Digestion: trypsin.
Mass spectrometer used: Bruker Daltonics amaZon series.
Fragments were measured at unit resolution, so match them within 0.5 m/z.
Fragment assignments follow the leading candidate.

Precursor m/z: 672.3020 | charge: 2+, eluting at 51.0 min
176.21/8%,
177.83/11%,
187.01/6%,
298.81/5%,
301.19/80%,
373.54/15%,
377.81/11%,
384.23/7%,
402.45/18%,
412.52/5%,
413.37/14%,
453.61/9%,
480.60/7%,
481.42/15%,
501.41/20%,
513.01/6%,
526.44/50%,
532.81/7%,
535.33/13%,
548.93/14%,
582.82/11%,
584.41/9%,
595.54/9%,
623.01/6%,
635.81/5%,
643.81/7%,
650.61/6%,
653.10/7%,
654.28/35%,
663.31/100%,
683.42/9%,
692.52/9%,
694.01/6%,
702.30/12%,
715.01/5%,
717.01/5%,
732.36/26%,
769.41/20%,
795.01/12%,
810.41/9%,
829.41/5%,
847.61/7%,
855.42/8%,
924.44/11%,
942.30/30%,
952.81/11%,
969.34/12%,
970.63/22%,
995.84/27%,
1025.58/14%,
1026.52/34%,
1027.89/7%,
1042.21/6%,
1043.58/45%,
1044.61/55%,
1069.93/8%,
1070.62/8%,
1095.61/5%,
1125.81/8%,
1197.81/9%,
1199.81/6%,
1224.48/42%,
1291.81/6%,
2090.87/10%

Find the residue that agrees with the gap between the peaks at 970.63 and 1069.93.
The two peaks differ by 99.30; this matches valine (V), residue mass 99.07.

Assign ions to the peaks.
301.19 y3
402.45 y4
855.42 y8
970.63 y9
1069.93 y10
535.33 y10 2+
732.36 b6
829.41 b7
942.30 b8
1043.58 b9
1197.81 b11
384.23 y4-H2O
595.54 y6-NH3
526.44 y10-H2O 2+
924.44 b8-H2O
1025.58 b9-H2O
1026.52 b9-NH3
663.31 precursor-H2O 2+

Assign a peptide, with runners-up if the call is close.
C(+57.02)NVDENPITPGK, probability 98%

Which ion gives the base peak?
mz=663.31; ion=precursor-H2O 2+; description=the whole peptide after loss of water

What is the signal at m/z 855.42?
The m/z 855.42 peak is y8, meaning the last 8 residues (ENPITPGK), charge 1+.

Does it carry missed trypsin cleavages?
It has none.

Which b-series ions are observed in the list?
b6, b7, b8, b9 and b11.